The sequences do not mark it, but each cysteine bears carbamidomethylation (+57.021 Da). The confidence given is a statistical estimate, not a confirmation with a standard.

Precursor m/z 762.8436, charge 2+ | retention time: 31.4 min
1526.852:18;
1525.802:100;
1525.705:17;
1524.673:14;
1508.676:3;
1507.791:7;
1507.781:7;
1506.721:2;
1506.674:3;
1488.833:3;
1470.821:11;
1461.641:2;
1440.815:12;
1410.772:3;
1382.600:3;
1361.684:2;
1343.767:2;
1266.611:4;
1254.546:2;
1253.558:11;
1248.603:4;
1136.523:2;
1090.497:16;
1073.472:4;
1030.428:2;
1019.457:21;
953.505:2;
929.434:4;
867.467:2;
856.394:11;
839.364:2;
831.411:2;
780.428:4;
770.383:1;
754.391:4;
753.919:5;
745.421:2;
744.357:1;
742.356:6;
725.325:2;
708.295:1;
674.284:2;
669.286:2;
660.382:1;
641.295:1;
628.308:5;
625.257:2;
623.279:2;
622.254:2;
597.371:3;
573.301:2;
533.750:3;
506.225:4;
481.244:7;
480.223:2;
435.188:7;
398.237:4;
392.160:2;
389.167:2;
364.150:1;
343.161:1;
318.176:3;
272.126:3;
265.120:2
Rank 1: AAEYAYNNFYNGK (prob. 99%)
Modified residues: none; Error: +3.0 ppm; Explained intensity: 32%; Bond coverage: 9 of 12; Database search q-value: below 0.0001; Protein: Peptidase S8 (D1632_14605, A0A3M7L7S0); Residues: 528-540; Protein's organism: Chryseobacterium nematophagum; Precursor neutral mass: 1523.673 Da; Order not shown by the fragments: N11-K13
What each peak is:
272.126	b3
318.176	y3
364.150	int(AEY)
435.188	b4
481.244	y4
506.225	b5
628.308	y5
641.295	a6
669.286	b6
725.325	y6-NH3
742.356	y6
839.364	y7-NH3
856.394	y7
1019.457	y8
1073.472	y9-NH3
1090.497	y9
1253.558	y10
1382.600	y11
1524.673	precursor

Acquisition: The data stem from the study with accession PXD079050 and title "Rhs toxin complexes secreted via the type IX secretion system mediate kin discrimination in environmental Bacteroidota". Source species: Chryseobacterium nematophagum. Recorded for this sample: material: culture supernatant (secreted proteins); time: overnight culture; extract: TCA precipitation. The digest was prepared with trypsin. Tandem mass spectra were obtained on timsTOF HT.